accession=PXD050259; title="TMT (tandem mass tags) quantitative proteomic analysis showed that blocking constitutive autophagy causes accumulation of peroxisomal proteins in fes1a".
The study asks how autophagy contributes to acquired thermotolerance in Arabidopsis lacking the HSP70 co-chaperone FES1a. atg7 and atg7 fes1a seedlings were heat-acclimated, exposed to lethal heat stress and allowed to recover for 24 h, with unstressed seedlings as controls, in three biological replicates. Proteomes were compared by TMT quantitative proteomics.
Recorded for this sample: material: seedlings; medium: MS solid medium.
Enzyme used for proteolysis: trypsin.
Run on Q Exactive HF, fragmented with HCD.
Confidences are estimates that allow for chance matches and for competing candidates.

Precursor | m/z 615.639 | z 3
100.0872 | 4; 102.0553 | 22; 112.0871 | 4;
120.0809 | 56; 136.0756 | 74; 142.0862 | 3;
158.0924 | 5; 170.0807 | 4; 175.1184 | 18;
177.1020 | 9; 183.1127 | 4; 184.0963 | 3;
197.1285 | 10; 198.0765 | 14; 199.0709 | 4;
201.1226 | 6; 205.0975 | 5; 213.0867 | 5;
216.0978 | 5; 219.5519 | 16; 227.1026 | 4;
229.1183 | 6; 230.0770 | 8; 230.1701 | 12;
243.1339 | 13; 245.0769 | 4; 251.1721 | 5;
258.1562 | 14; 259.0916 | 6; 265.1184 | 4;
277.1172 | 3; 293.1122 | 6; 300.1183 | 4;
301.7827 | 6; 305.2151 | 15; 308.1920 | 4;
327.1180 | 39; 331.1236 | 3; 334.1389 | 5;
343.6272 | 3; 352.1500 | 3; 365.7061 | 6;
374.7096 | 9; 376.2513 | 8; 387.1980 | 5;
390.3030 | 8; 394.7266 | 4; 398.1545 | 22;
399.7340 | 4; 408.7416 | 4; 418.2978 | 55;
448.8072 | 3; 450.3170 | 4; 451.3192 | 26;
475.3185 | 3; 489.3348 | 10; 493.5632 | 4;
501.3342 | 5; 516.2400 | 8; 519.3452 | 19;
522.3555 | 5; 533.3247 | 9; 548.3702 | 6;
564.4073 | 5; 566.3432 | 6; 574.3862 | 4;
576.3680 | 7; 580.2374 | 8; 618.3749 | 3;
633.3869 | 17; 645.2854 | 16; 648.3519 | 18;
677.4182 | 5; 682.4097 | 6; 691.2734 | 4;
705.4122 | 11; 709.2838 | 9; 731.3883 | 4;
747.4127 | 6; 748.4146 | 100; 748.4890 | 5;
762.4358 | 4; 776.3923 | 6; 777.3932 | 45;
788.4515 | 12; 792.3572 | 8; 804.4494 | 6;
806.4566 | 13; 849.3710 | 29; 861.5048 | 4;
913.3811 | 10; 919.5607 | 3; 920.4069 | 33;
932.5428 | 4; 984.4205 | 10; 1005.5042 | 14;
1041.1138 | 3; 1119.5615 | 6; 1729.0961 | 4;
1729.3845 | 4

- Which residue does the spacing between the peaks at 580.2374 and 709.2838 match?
  Delta = 129.0464; match: glutamate (E) (residue mass 129.0426).

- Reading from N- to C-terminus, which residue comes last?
  It is arginine (R).

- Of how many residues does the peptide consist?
  Peptide length = 13 residues.

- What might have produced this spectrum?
  [TMTpro]-LTNDIAGFEEEM[Oxidation]R, secure

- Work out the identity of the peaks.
    175.1184 y1
  580.2374 y4
  709.2838 y5
  913.3811 y7
  418.2978 b1
  519.3452 b2
  633.3869 b3
  748.4146 b4
  861.5048 b5
  932.5428 b6
  158.0924 y1-17
  258.1562 y2-64
  387.1980 y3-64
  516.2400 y4-64
  645.2854 y5-64
  691.2734 y5-18
  849.3710 y7-64
  920.4069 y8-64
  501.3342 b2-18
  731.3883 b4-17
  390.3030 a1
  331.1236 internal TND
  334.1389 internal GFE
  102.0553 immonium E
  112.0871 immonium R-17
  120.0809 immonium F
  305.2151 cleaved tag

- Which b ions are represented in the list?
  b1, b2, b3, b4, b5 and b6.

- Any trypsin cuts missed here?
  It has none.